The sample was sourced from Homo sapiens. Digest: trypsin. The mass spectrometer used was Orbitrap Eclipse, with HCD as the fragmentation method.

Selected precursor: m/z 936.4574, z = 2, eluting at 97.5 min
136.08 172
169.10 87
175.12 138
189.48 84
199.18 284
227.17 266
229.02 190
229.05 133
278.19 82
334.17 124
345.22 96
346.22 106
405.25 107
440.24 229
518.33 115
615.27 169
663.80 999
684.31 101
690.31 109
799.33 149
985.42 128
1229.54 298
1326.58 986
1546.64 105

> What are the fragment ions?
imm. Y	136.08
y1	175.12
a2	199.18
b2	227.17
y3	440.24
y9²⁺	615.27
y10²⁺	663.80
y5	684.31
y6	799.33
y7	985.42
y9	1229.54
y10	1326.58

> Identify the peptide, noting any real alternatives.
{"LLVGYPPFWDEDQHR": "99%"}

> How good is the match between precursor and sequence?
From the calculated m/z, 936.4574, an error of 0.0 ppm follows.